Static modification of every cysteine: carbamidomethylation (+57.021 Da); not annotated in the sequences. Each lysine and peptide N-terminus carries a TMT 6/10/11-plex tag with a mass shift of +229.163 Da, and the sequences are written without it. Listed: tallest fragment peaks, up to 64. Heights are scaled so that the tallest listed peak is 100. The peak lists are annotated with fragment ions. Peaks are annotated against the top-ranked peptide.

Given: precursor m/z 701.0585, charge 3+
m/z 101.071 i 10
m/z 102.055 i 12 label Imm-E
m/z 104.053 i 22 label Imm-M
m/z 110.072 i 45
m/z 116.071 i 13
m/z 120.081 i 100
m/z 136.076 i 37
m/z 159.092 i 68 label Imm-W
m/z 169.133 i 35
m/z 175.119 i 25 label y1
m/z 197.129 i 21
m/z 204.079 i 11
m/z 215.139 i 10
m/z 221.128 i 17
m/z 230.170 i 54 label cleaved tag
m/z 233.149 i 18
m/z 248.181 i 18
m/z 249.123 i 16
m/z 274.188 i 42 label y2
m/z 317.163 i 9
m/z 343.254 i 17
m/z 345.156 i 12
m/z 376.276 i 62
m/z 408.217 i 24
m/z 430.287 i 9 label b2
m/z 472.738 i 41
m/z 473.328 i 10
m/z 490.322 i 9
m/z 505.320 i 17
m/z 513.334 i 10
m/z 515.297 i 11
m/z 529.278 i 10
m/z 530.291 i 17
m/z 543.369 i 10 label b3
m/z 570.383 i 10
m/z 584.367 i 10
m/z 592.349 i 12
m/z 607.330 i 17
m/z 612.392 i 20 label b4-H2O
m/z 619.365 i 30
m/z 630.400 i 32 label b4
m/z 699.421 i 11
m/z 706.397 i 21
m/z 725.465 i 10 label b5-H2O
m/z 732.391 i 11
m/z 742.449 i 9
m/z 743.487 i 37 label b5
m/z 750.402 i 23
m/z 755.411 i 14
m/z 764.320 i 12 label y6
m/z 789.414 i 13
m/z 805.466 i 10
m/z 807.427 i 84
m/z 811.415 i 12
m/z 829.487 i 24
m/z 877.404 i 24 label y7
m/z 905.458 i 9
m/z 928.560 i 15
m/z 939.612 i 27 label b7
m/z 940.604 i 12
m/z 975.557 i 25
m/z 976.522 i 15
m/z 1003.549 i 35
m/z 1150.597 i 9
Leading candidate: SLLSLPVWVLMDEDVR, 0.98
Modified residues: only the fixed ones
Precursor mass error: +2.1 ppm
Explained intensity: 28%
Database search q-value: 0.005
Protein match: Neutrophil cytosol factor 4 (NCF4, Q15080)
Protein positions: 115-130
Neutral mass: 2100.154 Da

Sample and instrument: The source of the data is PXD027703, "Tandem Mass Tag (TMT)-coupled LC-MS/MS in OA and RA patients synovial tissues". Sampled organism(s): Homo sapiens. Recorded for this sample: run type: fraction series; material: synovial tissue; mixed groups: rheumatoid arthritis pools and osteoarthritis pools; extract: high pH reversed-phase peptide fraction. Peptides were produced with trypsin as the protease. Instrument: Q Exactive; fragmentation: HCD.